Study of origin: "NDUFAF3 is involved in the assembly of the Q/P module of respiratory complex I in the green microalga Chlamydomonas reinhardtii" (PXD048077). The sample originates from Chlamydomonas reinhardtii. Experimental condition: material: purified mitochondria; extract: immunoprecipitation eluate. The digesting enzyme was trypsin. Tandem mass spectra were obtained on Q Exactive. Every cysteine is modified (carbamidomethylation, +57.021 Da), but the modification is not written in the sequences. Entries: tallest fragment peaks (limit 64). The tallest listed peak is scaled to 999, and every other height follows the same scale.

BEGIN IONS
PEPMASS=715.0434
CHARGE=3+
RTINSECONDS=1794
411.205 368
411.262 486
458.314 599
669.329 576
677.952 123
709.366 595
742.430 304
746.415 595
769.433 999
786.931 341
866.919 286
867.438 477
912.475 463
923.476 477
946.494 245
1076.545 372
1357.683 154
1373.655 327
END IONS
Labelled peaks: 458.314: y4, 746.415: y7 +SNS, 946.494: y9 +AE, 786.931: y15^2+, 866.919: y16^2+ +C, 923.476: y17^2+ +I, 411.262: b4, 769.433: b7 +CVV, 1357.683: y13-NH3, 709.366: precursor-NH3^3+
Proposed peptide: TPVICVVGNKEAESNSLAVR [0.90]
Mods: only the fixed ones; Formula: C90H155N27O31S; Calculated mass: 2142.1103 Da; Error: -0.9 ppm; Explained intensity: 61%; Bond coverage: 7 of 19; Source protein: threonine--tRNA ligase (CHLRE_10g421600v5, A0A2K3D985); Protein positions: 575-594; Stretches of unproven order: T1-V3, G8-E11, A12-E13, S14-S16, L17-R20